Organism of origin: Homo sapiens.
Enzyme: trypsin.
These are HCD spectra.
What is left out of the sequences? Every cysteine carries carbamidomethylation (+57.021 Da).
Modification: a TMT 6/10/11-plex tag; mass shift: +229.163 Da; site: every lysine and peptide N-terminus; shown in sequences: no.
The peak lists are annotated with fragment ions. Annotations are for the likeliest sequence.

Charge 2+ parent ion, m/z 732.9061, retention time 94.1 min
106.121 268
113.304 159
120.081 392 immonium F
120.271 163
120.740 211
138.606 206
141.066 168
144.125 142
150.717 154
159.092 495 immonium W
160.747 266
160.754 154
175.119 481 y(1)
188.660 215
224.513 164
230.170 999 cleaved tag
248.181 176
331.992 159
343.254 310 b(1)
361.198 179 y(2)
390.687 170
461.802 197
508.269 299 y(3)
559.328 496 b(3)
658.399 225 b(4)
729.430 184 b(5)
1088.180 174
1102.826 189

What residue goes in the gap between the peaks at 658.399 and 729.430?
That is a gap of 71.031, so it matches alanine (A) (residue mass 71.037).

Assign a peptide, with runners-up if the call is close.
ITDVALDFWR
P(correct): 0.99

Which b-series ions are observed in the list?
b1, b3, b4 and b5.

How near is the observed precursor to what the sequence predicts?
Computed m/z 732.9061, giving +0.1 ppm error.

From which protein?
Torsin-1A (TOR1A, O14656), residues 214 to 223.